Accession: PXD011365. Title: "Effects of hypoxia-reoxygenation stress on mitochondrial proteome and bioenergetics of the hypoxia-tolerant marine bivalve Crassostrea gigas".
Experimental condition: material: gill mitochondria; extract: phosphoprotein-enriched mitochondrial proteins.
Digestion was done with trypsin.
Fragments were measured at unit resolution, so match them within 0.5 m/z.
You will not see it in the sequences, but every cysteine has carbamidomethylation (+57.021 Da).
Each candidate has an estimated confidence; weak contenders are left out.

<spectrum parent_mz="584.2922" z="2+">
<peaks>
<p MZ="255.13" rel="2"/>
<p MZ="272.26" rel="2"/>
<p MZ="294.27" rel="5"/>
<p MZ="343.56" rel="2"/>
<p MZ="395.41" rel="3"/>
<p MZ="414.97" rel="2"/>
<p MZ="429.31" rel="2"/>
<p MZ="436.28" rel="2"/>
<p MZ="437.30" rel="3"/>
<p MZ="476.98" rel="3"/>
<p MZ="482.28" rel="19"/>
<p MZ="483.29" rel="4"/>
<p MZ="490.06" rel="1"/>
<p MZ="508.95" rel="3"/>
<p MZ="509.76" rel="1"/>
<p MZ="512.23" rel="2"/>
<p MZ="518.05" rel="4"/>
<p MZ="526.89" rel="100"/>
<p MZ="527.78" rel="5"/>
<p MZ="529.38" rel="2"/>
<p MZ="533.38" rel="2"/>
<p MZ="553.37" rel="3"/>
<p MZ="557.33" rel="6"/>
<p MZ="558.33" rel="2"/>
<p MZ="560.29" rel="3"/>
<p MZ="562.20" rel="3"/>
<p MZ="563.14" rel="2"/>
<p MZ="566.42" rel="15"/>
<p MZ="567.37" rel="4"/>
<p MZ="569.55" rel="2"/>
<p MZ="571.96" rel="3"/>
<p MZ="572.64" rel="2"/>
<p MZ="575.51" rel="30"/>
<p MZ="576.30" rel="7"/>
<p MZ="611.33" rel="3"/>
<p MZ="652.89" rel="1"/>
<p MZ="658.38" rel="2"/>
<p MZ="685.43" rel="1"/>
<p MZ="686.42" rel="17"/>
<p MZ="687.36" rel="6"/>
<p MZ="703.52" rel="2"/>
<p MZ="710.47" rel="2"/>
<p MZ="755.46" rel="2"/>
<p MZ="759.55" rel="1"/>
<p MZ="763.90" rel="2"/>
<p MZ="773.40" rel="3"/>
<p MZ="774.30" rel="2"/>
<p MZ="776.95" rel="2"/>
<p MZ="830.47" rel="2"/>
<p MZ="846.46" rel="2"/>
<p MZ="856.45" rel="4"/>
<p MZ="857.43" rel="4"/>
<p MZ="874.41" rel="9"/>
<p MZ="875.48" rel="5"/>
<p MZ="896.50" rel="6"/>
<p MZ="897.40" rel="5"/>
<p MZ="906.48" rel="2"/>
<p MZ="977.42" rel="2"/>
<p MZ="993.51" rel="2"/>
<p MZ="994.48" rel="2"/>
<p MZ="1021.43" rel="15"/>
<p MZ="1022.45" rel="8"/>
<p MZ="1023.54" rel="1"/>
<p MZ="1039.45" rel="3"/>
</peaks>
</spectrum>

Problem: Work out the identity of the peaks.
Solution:
  294.27 y2 +FK
  395.41 y3 +T
  482.28 y4 +S
  611.33 y5 +E
  896.50 y7 +WV
  526.89 y8++ +R
  557.33 b4
  686.42 b5 +E
  773.40 b6 +S
  874.41 b7 +T
  1021.43 b8 +F
  755.46 b6-H2O
  856.45 b7-H2O
  529.38 a4
  575.51 prec-H2O++
  483.29 y4 iso1
  558.33 b4 iso1
  687.36 b5 iso1
  774.30 b6 iso1
  875.48 b7 iso1
  1022.45 b8 iso1

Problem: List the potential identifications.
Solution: DRWVESTFK
Assignment confidence: 99%